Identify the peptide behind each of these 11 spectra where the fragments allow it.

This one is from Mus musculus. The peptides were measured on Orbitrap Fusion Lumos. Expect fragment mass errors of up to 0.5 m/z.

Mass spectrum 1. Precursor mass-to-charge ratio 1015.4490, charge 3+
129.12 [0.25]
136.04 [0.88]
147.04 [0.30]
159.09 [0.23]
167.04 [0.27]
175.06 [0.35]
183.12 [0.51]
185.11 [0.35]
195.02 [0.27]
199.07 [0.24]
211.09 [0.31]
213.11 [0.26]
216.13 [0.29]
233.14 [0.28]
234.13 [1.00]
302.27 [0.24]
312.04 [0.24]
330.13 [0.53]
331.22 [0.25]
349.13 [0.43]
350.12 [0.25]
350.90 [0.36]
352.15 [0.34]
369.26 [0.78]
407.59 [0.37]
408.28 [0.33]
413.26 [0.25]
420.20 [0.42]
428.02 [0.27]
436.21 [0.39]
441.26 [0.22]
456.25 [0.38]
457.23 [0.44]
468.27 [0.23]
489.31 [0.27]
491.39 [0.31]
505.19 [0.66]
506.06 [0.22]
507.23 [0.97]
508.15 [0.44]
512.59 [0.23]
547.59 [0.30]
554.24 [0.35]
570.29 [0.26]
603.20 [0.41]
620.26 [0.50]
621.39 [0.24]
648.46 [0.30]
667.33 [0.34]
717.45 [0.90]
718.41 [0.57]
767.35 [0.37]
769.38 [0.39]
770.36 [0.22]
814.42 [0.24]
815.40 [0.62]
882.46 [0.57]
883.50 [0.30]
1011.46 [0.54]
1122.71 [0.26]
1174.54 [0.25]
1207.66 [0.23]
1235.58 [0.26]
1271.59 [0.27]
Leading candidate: VLS(+79.97)PLRS(+79.97)PPLLGSES(+79.97)PYEDFLSADSK
Estimated probability: 0.80
Also possible: VLS(+79.97)PLRS(+79.97)PPLLGS(+79.97)ESPYEDFLSADSK (0.20)
The fragments leave the site open.
Protein match: Microtubule-associated protein 1B (Map1b, P14873)
Precursor neutral mass: 3043.325 Da
Interpreted peaks for the first candidate: 129.12 = y1-18 | 136.04 = imm Y | 147.04 = y1 | 175.06 = y3^2+ | 185.11 = a2 | 213.11 = b2 | 216.13 = y2-18 | 234.13 = y2 | 349.13 = y3 | 408.28 = b7-98^2+ | 420.20 = y4 | 457.23 = b7^2+ or b8-98^2+ | 489.31 = y5-18 | 507.23 = y5 | 508.15 = y5 isotope | 554.24 = b9^2+ | 620.26 = y6 | 621.39 = y6 isotope | 648.46 = b6-98 | 667.33 = b11^2+ | 767.35 = y7 | 815.40 = b7-98 | 882.46 = y8 | 883.50 = y8 isotope | 1011.46 = y9 | 1174.54 = y10 | 1235.58 = y22-98^2+ or b11-98 | 1271.59 = y11

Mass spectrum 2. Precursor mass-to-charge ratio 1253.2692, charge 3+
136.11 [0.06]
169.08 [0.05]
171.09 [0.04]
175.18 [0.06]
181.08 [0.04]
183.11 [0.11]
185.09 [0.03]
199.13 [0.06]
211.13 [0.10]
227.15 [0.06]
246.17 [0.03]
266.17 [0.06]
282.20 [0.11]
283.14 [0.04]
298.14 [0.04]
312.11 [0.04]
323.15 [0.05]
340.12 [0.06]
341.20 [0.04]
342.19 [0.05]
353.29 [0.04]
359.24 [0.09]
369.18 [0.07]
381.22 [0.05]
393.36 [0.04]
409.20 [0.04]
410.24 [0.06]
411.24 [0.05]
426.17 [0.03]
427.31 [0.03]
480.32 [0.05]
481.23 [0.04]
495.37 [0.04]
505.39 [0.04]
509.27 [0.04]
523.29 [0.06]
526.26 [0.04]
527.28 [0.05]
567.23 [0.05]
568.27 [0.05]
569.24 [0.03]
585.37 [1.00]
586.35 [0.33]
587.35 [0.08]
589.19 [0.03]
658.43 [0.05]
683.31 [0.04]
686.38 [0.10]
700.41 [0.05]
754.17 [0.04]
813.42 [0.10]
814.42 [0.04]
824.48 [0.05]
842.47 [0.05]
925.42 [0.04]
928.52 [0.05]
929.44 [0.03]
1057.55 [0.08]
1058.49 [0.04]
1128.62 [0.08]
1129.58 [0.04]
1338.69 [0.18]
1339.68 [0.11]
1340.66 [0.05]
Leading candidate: none found
Precursor neutral mass: 3756.786 Da

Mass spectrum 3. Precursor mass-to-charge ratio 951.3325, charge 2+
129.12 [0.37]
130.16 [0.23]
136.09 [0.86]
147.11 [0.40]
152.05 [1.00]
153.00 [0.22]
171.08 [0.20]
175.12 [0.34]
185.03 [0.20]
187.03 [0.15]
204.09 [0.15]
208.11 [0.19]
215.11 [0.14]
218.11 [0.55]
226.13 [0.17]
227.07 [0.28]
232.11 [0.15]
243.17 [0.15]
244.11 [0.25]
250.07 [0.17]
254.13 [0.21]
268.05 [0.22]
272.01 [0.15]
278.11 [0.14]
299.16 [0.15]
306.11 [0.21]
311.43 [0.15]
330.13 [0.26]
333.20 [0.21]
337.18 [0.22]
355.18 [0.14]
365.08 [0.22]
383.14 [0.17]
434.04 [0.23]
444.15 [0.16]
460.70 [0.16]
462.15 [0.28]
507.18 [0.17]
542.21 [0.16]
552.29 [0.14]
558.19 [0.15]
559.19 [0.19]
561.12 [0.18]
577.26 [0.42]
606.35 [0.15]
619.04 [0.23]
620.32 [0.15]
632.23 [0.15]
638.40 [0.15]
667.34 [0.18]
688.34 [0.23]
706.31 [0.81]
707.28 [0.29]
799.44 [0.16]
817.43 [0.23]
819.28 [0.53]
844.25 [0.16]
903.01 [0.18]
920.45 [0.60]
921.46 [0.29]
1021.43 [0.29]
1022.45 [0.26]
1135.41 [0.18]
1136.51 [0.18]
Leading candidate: ES(+79.97)S(+79.97)DSTNTTIEDEDAK
Estimated probability: 0.35
Also possible: ES(+79.97)SDS(+79.97)TNTTIEDEDAK (0.20); ESS(+79.97)DS(+79.97)TNTTIEDEDAK (0.20); ESS(+79.97)DST(+79.97)NTTIEDEDAK (0.05)
The fragments leave the site open.
Protein match: Calcium/calmodulin-dependent protein kinase type II subunit beta (Camk2b, P28652)
Precursor neutral mass: 1900.650 Da
Interpreted peaks for the first candidate: 129.12 = y1-18 | 147.11 = y1 | 218.11 = y2 | 333.20 = y3 | 444.15 = y4-18 | 460.70 = y8^2+ | 462.15 = y4 | 559.19 = y5-18 | 561.12 = b4-18 | 577.26 = y5 | 706.31 = y6 | 707.28 = y6 isotope | 819.28 = y7 | 920.45 = y8 | 921.46 = y8 isotope | 1021.43 = y9 | 1135.41 = y10

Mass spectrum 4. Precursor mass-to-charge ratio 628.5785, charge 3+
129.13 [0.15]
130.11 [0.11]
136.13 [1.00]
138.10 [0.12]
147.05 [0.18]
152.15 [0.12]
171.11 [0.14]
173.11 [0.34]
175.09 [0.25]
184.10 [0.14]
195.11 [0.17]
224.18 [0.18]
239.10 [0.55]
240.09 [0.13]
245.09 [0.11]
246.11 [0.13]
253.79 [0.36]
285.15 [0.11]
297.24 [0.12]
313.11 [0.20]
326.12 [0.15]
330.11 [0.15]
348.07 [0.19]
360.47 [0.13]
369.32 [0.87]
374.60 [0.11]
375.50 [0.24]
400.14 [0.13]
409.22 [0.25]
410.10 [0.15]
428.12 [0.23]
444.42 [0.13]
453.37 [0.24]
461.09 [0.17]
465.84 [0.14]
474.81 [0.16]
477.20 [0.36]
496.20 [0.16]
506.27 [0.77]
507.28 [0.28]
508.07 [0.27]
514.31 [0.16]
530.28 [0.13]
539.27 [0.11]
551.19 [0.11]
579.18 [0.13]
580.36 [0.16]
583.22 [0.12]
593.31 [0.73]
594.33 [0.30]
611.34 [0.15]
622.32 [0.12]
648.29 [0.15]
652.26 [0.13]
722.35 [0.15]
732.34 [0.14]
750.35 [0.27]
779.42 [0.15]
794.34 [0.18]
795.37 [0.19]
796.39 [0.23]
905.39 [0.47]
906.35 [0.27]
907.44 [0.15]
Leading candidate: THSTSS(+79.97)SIGS(+79.97)GESPFSR
Estimated probability: 0.30
Also possible: THSTSSS(+79.97)IGS(+79.97)GESPFSR (0.15); THSTS(+79.97)SSIGS(+79.97)GESPFSR (0.15); THST(+79.97)SSSIGS(+79.97)GESPFSR (0.15)
The fragments leave the site open.
Precursor neutral mass: 1882.714 Da
Interpreted peaks for the first candidate: 175.09 = y1 | 239.10 = b2 | 245.09 = y2-17 | 253.79 = y4^2+ | 326.12 = b3 | 409.22 = y3 | 453.37 = y9-98^2+ | 496.20 = b5-18 | 506.27 = y4 | 507.28 = y4 isotope | 514.31 = b5 | 583.22 = b6-98 | 593.31 = y5 | 594.33 = y5 isotope | 722.35 = y6 | 779.42 = y7 | 905.39 = y9-98 | 906.35 = y9-98 isotope

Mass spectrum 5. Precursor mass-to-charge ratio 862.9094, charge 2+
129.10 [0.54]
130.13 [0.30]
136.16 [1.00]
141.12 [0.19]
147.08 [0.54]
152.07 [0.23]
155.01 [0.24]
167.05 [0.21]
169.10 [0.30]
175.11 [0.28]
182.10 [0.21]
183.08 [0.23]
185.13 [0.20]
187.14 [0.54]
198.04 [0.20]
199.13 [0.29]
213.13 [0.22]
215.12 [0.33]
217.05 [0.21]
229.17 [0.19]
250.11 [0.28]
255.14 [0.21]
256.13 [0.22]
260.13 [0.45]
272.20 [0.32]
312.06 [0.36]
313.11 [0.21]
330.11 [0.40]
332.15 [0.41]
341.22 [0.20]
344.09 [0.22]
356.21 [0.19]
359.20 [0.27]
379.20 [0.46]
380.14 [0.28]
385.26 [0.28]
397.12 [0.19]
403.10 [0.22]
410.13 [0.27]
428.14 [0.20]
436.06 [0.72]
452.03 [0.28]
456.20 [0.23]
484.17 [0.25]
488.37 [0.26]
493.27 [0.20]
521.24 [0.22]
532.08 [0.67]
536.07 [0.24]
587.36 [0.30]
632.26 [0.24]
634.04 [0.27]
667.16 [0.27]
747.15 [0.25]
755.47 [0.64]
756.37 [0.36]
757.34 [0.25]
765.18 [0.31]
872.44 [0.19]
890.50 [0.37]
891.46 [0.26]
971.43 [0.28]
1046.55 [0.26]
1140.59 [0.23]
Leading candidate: unassigned
Precursor neutral mass: 1723.804 Da

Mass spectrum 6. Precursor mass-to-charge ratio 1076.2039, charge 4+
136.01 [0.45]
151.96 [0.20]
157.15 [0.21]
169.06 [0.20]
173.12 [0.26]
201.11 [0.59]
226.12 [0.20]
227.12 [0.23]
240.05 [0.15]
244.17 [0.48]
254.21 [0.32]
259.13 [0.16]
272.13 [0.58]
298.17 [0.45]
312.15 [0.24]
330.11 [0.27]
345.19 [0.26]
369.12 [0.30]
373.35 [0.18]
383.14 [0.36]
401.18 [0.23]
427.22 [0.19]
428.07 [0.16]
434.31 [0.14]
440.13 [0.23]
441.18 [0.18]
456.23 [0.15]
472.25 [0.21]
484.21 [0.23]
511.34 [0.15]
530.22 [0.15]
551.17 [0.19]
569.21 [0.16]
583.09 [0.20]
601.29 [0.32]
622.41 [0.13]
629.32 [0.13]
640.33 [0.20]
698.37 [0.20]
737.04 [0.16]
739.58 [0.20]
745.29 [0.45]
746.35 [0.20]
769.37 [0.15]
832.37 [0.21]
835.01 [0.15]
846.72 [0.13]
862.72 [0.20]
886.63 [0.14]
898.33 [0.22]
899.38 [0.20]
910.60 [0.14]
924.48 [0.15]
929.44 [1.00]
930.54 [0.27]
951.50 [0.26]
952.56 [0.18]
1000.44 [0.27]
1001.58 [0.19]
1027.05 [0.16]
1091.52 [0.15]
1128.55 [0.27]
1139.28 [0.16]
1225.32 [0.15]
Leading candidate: unassigned
Precursor neutral mass: 4300.786 Da

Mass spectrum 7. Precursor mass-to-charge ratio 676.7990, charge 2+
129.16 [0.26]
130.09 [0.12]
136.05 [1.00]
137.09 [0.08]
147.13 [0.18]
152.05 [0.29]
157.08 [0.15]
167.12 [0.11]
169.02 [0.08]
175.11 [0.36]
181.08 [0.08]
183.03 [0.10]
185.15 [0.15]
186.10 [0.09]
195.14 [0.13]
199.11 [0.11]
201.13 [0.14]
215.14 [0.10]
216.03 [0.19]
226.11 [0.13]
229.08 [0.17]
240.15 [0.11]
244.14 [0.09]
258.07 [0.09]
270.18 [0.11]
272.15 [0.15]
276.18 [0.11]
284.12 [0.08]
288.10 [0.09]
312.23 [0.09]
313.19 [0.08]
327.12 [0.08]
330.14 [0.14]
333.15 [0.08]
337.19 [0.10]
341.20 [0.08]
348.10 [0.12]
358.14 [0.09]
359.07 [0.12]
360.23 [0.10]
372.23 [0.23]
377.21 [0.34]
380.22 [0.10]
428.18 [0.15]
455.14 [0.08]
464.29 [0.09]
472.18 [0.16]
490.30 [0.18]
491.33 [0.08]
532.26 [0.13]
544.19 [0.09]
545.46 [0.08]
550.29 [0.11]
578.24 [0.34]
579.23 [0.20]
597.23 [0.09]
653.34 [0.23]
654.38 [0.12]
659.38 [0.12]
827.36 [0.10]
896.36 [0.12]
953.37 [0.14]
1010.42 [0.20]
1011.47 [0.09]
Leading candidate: LDNGGY(+79.97)YITTR
Estimated probability: 0.95
Also possible: none
PTMs: phosphorylation on Y6
Chemical formula: C56H86N15O22P
Calculated mass: 1351.5809 Da
Precursor mass error: +1.8 ppm
Bonds covered: 9 of 10
Precursor neutral mass: 1351.583 Da
Interpreted peaks: 136.05 = imm Y | 157.08 = y1-18 | 175.11 = y1 | 201.13 = a2 | 229.08 = b2 | 276.18 = y2 | 327.12 = y5^2+ | 372.23 = a4 | 377.21 = y3 | 490.30 = y4 | 653.34 = y5 | 654.38 = y5 isotope | 896.36 = y6 | 953.37 = y7 | 1010.42 = y8 | 1011.47 = y8 isotope

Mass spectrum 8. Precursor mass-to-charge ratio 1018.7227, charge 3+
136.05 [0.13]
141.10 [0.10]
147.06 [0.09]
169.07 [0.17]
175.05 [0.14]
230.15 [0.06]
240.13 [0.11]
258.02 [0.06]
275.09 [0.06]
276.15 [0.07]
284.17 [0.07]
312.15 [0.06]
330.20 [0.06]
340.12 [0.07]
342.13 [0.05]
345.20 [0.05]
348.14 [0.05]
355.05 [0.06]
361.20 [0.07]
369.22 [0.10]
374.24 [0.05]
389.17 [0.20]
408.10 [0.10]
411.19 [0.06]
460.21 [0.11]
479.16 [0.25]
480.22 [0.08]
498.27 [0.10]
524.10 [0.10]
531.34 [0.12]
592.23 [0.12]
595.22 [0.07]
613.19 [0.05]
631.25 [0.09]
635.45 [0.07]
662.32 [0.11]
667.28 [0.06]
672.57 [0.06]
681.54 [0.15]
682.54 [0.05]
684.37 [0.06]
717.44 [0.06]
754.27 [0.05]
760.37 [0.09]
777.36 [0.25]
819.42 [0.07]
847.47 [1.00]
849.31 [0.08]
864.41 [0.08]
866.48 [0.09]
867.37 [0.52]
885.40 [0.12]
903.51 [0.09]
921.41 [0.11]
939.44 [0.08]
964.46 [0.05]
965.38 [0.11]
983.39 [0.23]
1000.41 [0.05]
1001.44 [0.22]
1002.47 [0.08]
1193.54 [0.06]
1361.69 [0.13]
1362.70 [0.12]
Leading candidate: none found
Precursor neutral mass: 3053.146 Da

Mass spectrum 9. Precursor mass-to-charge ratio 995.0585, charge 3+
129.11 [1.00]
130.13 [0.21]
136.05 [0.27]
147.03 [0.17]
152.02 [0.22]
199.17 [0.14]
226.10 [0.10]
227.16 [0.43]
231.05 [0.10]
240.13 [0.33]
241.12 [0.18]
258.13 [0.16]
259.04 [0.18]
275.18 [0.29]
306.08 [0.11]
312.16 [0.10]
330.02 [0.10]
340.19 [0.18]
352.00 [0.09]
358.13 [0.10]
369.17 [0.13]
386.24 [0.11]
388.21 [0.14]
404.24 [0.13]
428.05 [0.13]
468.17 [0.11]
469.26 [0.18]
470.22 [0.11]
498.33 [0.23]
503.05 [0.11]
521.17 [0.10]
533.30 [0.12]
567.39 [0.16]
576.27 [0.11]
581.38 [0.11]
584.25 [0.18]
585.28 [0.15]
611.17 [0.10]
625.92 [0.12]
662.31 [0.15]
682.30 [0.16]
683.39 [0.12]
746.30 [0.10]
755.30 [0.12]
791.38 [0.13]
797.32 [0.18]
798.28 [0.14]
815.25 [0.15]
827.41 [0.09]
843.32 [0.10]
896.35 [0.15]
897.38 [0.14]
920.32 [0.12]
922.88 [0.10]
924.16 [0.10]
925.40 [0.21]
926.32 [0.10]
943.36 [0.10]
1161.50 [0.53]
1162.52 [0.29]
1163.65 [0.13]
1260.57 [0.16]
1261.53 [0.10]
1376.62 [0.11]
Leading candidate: EEKES(+79.97)DDKPEIEDVGS(+79.97)DEEEEEKK as its M+1 isotope
Estimated probability: 0.99
Also possible: none
PTMs: phosphorylation on S5 and phosphorylation on S16
Chemical formula: C114H182N28O61P2
Calculated mass: 2981.1475 Da
Bonds covered: 10 of 23
Protein match: Heat shock protein HSP 90-alpha (Hsp90aa1, P07901)
Precursor neutral mass: 2982.154 Da (M+1 peak)
Interpreted peaks: 129.11 = y1-18 | 147.03 = y1 | 231.05 = a2 | 259.04 = b2 | 275.18 = y2 | 369.17 = b3-18 | 386.24 = y3-18 | 404.24 = y3 | 521.17 = b8^2+ or b9-98^2+ | 533.30 = y4 | 581.38 = y10-98^2+ | 662.31 = y5 | 746.30 = b12-18^2+ | 755.30 = b12^2+ | 791.38 = y6 | 815.25 = b7-98 | 920.32 = y7 | 922.88 = y15^2+ | 925.40 = b16-98^2+ | 943.36 = b8-98 | 1260.57 = y11-98 | 1261.53 = y11-98 isotope

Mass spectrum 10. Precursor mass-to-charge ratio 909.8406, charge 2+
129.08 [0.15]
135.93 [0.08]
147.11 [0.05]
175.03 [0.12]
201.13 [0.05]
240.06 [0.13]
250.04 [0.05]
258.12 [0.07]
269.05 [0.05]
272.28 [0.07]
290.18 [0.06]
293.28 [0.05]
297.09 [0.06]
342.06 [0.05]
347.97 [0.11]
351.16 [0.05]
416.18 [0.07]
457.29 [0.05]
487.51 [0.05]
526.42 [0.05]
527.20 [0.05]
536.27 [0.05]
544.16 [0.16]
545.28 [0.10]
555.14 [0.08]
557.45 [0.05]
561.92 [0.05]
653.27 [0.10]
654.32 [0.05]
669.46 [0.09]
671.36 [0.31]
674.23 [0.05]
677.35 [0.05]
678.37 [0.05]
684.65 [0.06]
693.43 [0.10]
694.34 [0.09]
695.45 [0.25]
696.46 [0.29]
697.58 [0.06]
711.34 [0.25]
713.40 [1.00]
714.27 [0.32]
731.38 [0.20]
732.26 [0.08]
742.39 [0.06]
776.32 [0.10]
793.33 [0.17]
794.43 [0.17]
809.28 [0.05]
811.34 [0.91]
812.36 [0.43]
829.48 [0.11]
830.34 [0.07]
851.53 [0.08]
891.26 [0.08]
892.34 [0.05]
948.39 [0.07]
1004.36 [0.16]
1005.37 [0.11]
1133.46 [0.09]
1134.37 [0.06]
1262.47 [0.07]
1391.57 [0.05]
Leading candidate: EKAEEEGGSEEEGS(+79.97)DR as its M+1 isotope
Estimated probability: 0.90
Also possible: EKAEEEGGS(+79.97)EEEGSDR as its M+1 isotope (0.10)
The fragments leave the site open.
PTMs: phosphorylation on S14
Chemical formula: C66H105N20O38P
Calculated mass: 1816.6636 Da
Bonds covered: 4 of 15
Protein match: Neurofilament medium polypeptide (Nefm, P08553)
Precursor neutral mass: 1817.667 Da (M+1 peak)
Interpreted peaks for the first candidate: 175.03 = y1 | 240.06 = b2-18 | 258.12 = b2 | 272.28 = y2-18 | 290.18 = y2 | 416.18 = y4-98 | 457.29 = y3 | 674.23 = y6-98 | 696.46 = y13-98^2+ | 1004.36 = y10-98 | 1005.37 = y10-98 isotope | 1133.46 = y11-98 | 1134.37 = y11-98 isotope | 1262.47 = y12-98 | 1391.57 = y13-98

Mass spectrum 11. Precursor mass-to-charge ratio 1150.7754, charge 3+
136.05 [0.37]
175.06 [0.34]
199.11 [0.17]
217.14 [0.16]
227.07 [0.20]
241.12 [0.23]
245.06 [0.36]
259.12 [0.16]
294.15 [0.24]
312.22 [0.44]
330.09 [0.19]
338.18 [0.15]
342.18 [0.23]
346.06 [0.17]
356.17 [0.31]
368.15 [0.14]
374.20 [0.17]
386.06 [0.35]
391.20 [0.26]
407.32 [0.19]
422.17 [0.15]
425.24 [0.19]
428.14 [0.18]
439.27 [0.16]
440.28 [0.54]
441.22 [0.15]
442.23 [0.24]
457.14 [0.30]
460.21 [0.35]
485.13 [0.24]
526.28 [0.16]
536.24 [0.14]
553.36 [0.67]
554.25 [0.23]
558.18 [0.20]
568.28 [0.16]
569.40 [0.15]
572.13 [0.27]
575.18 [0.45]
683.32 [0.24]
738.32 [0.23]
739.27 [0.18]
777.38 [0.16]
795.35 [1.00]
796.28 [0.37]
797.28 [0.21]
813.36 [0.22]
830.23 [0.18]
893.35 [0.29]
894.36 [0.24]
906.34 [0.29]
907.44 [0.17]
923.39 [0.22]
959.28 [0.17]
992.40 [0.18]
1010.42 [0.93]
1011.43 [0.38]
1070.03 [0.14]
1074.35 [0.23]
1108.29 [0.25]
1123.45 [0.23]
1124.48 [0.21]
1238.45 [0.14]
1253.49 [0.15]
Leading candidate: LPTLQPEDDDEEEDEEDDDLSQGYDS(+79.97)SER
Estimated probability: 0.85
Also possible: LPTLQPEDDDEEEDEEDDDLSQGYDSS(+79.97)ER (0.10)
The fragments leave the site open.
PTMs: phosphorylation on S26
Chemical formula: C135H201N34O70P
Calculated mass: 3449.2951 Da
Precursor mass error: +2.7 ppm
Bonds covered: 9 of 28
Protein match: Chromodomain-helicase-DNA-binding protein 8 (Chd8, Q09XV5)
Precursor neutral mass: 3449.304 Da
Interpreted peaks for the first candidate: 136.05 = imm Y | 175.06 = y1 | 294.15 = b3-18 | 312.22 = b3 | 374.20 = y3-17 | 391.20 = y3 | 407.32 = b4-18 | 425.24 = b4 | 460.21 = y4-98 | 553.36 = b5 | 554.25 = b5 isotope | 558.18 = y4 | 575.18 = y5-98 | 738.32 = y6-98 | 795.35 = y7-98 | 796.28 = y7-98 isotope | 893.35 = y7 | 923.39 = y8-98 | 1010.42 = y9-98 | 1011.43 = y9-98 isotope | 1108.29 = y9 | 1123.45 = y10-98 | 1238.45 = y11-98 | 1253.49 = b11